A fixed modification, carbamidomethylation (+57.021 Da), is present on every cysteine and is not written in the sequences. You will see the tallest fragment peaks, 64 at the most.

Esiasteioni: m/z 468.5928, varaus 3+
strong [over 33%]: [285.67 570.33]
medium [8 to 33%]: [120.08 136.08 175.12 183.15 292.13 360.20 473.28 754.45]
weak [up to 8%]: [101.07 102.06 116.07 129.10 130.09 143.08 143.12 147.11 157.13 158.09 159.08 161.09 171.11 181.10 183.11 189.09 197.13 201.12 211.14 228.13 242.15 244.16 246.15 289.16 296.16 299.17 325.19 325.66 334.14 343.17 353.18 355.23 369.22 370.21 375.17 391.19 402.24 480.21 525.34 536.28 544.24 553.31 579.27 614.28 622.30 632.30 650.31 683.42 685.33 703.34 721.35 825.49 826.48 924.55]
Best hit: STYQVAALPLNAR
Confidence: 0.99
Next best: none found
Elemental formula: C62H102N18O19
Error: -0.2 ppm
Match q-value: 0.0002
Protein match: Uncharacterized protein (AXG93_4360s1080, A0A176W1C2)
Precursor neutral mass: 1402.757 Da
Order taken from the database: S1-T2, Y3-Q4
Peak labels: y1 +R at 175.12, y2 +A at 246.15, y3 +N at 360.20, y4 +L at 473.28, y5 +P at 570.33, y5++ at 285.67, y6 +L at 683.42, y7 +A at 754.45, y8 +A at 825.49, b2 +ST at 189.09, b4 +YQ at 480.21, b5 +V at 579.27, b6 +A at 650.31, b7 +A at 721.35, y1-NH3 at 158.09, y3-NH3 at 343.17, y5-NH3 at 553.31, b3-H2O at 334.14, b6-H2O at 632.30, b7-H2O at 703.34, a2 at 161.09, internal AA at 143.08, internal VA-CO at 143.12, internal VA at 171.11, internal LP-CO at 183.15, internal LP at 211.14, internal QV at 228.13, internal VAA at 242.15, internal YQ at 292.13, internal QVA at 299.17, internal PLN at 325.19, internal VAAL at 355.23, internal QVAA at 370.21, internal YQV at 391.19, imm. Q at 101.07, imm. Y at 136.08

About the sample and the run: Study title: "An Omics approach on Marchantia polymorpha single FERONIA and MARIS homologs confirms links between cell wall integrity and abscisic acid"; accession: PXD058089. The material is from Marchantia polymorpha. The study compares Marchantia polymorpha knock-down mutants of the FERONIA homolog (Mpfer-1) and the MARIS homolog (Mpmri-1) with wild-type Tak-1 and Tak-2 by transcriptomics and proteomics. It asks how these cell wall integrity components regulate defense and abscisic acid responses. Sample conditions: run type: fraction series; material: thallus with rhizoids; pooled conditions: Tak-1, Tak-2, Mpfer-1, Mpmri-1; extract: strong cation exchange fractionation; fraction: SCX fraction 6. Peptides were generated by digestion with trypsin. Note that the data were acquired on Q Exactive Plus with HCD fragmentation.